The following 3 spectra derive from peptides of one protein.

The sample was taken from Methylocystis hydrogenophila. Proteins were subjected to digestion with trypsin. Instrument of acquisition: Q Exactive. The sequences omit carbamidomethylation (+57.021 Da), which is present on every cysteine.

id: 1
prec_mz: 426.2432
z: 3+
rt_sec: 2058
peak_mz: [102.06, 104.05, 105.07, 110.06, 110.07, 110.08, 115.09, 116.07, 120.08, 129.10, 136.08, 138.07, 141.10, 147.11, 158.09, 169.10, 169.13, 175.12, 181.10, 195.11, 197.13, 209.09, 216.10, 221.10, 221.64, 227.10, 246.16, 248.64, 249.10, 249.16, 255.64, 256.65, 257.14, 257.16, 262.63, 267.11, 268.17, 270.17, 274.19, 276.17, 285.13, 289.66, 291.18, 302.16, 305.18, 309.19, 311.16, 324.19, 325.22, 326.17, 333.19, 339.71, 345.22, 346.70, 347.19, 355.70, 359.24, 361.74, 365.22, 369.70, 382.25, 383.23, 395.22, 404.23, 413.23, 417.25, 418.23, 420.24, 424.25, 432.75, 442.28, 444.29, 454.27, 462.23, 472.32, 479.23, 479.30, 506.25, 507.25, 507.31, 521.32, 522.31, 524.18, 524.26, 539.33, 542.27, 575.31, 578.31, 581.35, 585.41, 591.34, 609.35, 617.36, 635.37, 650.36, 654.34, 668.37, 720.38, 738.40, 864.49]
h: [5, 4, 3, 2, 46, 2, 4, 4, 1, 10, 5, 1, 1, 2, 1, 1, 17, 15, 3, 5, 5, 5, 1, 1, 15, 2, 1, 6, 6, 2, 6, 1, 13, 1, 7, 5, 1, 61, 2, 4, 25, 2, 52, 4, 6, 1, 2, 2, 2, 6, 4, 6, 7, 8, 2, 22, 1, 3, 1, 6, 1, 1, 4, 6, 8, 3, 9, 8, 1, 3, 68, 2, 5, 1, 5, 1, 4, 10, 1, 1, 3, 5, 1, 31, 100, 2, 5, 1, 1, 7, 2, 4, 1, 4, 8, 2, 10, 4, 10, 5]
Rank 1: HFKPVEPPAVR
Chance of being right: 0.99
Fragment ions: Imm-E (102.06) | Imm-H (110.07) | Imm-F (120.08) | int. PA-CO (141.10) | y1-NH3 (158.09) | int. PA (169.10) | int. PV-CO (169.13) | y1 (175.12) | int. PP (195.11) | int. PV (197.13) | int. EP-H2O (209.09) | y4++ (221.64) | int. EP (227.10) | b4++ (255.64) | a2 (257.14) | y2-NH3 (257.16) | int. PAV (268.17) | y5++ (270.17) | y2 (274.19) | int. FK (276.17) | b2 (285.13) | b5++ (305.18) | int. KPV (325.22) | int. PVE (326.17) | y3 (345.22) | int. PPAV (365.22) | b6++ (369.70) | b3-H2O (395.22) | b3 (413.23) | b7++ (418.23) | p-H2O+++ (420.24) | y8++ (432.75) | y4 (442.28) | y5-NH3 (522.31) | y5 (539.33) | b5-H2O (591.34) | b5 (609.35) | y6-H2O (650.36) | y6 (668.37) | b6-H2O (720.38) | b6 (738.40) | y8 (864.49)

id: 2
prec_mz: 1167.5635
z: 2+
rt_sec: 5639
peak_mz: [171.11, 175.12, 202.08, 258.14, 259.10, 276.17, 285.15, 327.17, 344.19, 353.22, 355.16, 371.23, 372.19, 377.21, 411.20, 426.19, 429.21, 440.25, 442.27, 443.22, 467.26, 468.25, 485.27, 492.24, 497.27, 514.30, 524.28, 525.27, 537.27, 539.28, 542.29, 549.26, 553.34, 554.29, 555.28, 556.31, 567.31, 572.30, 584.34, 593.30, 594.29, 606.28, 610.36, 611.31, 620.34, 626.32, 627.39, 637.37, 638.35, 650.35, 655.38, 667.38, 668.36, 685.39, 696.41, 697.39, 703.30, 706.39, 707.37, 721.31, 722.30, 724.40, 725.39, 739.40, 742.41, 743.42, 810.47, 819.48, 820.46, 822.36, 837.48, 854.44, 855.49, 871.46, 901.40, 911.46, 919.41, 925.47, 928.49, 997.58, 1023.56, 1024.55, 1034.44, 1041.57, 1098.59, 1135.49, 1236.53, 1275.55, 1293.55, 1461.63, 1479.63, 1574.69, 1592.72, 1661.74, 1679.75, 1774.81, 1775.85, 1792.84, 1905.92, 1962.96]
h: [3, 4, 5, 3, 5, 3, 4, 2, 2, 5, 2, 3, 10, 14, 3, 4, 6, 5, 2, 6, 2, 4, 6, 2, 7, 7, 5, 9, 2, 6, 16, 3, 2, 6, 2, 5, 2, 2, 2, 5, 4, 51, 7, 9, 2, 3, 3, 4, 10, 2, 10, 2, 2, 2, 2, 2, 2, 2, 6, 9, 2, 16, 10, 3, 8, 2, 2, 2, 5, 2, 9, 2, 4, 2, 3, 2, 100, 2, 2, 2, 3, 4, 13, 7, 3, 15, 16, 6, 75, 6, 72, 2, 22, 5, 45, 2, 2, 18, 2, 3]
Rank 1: AVNSGLLSLWGTTDPTDGGDTTR
Chance of being right: 0.99
Fragment ions: b2 (171.11) | y1 (175.12) | int. NS (202.08) | int. SGL (258.14) | int. NSG (259.10) | y2 (276.17) | b3 (285.15) | a4 (344.19) | b4-NH3 (355.16) | int. SGLL (371.23) | b4 (372.19) | y3 (377.21) | b5-H2O (411.20) | b5 (429.21) | y4 (492.24) | a6 (514.30) | b6-H2O (524.28) | b6-NH3 (525.27) | b6 (542.29) | y5 (549.26) | y6 (606.28) | b7-H2O (637.37) | b7-NH3 (638.35) | b7 (655.38) | y7-H2O (703.30) | y7 (721.31) | b8-H2O (724.40) | b8 (742.41) | y8 (822.36) | b9-H2O (837.48) | b9 (855.49) | y9-H2O (901.40) | y9 (919.41) | b10-H2O (1023.56) | b10-NH3 (1024.55) | y10 (1034.44) | b10 (1041.57) | b11 (1098.59) | y11 (1135.49) | y12 (1236.53) | y13-H2O (1275.55) | y13 (1293.55) | y14-H2O (1461.63) | y14 (1479.63) | y15 (1592.72) | y16-H2O (1661.74) | y16 (1679.75) | y17-H2O (1774.81) | y17 (1792.84) | y18 (1905.92)

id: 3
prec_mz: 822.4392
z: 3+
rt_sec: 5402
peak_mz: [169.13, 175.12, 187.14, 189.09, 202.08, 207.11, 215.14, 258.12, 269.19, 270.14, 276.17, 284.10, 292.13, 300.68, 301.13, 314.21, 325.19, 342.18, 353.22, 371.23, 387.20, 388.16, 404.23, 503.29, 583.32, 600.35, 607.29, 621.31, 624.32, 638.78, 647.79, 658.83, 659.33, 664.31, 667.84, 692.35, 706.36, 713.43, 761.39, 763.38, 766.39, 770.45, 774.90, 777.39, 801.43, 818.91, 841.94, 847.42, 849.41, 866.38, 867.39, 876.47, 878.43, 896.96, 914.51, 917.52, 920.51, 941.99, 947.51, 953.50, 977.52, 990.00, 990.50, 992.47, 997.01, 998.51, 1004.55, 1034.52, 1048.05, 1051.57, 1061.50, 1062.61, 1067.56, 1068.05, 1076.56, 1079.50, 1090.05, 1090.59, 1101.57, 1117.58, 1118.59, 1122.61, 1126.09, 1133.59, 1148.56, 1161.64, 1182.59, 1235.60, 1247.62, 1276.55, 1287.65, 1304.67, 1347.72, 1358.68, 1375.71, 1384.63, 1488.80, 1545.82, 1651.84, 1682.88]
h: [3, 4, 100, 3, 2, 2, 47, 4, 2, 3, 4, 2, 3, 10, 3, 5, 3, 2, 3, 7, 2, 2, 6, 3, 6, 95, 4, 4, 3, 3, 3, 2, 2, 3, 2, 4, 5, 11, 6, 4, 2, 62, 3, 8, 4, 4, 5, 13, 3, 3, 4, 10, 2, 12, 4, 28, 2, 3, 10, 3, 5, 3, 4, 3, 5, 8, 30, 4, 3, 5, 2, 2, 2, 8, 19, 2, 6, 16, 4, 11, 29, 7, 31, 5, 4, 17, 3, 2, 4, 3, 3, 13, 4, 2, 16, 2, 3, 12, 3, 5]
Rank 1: TIVGVNAQHGIAWNSFGLPVQTR
Chance of being right: 0.99
Fragment ions: y1 (175.12) | a2 (187.14) | int. NS (202.08) | b2 (215.14) | int. AW (258.12) | y2 (276.17) | int. SFG (292.13) | y5++ (300.68) | int. WN (301.13) | b3 (314.21) | int. PVQ (325.19) | int. GVNA (342.18) | b4-H2O (353.22) | b4 (371.23) | y3-NH3 (387.20) | int. WNS (388.16) | y3 (404.23) | y4 (503.29) | y5-NH3 (583.32) | y5 (600.35) | y6 (713.43) | b15-NH3++ (766.39) | y7 (770.45) | b15++ (774.90) | y15++ (841.94) | y8 (917.52) | b10 (977.52) | y18-NH3++ (990.00) | y18-NH3++ 13C (990.50) | y18++ (998.51) | y9 (1004.55) | y19++ (1048.05) | y20-H2O++ (1067.56) | y20-NH3++ (1068.05) | y20++ (1076.56) | y10-NH3 (1101.57) | y21-NH3++ (1117.58) | y10 (1118.59) | y21++ (1126.09) | b12 (1161.64) | y11-NH3 (1287.65) | y11 (1304.67) | b13 (1347.72) | y12-NH3 (1358.68) | y12 (1375.71) | y13 (1488.80) | y14 (1545.82) | y15 (1682.88)
Likely co-fragmented peptide: TSVGESLVGDGNEVAHIDLIMGPR, 3+, precursor 822.75. Ions: b2 (189.09) | y7 (801.43) | y8 (914.51) | y9 (1051.57) | y10 (1122.61)

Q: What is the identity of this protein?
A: TonB-dependent receptor (EHO51_01055, A0A3G8M1A0, Methylocystis rosea).

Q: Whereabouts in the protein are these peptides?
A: AVNSGLLSLWGTTDPTDGGDTTR (289-311), TIVGVNAQHGIAWNSFGLPVQTR (364-386), HFKPVEPPAVR (773-783).

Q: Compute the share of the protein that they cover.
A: 57 of its 807 residues (7%).